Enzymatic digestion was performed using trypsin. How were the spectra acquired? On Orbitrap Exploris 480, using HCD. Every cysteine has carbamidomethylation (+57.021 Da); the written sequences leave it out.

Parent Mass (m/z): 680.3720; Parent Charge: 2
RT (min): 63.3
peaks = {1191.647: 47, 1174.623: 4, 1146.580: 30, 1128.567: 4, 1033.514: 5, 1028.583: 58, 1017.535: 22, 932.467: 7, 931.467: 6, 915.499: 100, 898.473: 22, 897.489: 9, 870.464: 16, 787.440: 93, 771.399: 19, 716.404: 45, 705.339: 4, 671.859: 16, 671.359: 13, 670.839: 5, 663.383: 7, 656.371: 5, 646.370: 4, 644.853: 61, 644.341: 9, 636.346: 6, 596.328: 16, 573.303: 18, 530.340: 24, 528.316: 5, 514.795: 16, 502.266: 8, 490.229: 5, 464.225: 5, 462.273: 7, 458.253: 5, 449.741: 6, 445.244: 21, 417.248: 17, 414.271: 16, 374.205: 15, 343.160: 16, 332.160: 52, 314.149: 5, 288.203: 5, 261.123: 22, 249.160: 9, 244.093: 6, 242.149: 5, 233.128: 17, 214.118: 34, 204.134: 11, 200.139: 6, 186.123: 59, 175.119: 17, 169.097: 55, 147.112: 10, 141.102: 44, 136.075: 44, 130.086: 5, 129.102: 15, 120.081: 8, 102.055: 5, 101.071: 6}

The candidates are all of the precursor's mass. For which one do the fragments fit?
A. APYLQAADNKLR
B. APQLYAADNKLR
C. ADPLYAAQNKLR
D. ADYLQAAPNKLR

Pick A, APYLQAADNKLR. Counting the matched b and y ions gives 17 for A, 11 for B, 4 for C and 4 for D.

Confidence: confident
Annotation: 101.071 is immonium Q | 136.075 is immonium Y | 141.102 is a2 | 169.097 is b2 | 175.119 is y1 | 233.128 is PY-CO internal | 242.149 is LQ internal | 261.123 is PY internal | 288.203 is y2 | 314.149 is b3-H2O | 332.160 is b3 | 374.205 is PYL internal | 417.248 is a4 | 445.244 is b4 | 449.741 is y8-NH3^2+ | 458.253 is y8^2+ | 502.266 is PYLQ internal | 514.795 is y9^2+ | 530.340 is y4 | 573.303 is b5 | 596.328 is y10^2+ | 636.346 is y11-NH3^2+ | 644.341 is b6 | 644.853 is y11^2+ | 671.359 is precursor-H2O^2+ | 671.859 is precursor-NH3^2+ | 716.404 is y6 | 787.440 is y7 | 897.489 is y8-H2O | 898.473 is y8-NH3 | 915.499 is y8 | 1028.583 is y9 | 1174.623 is y10-NH3 | 1191.647 is y10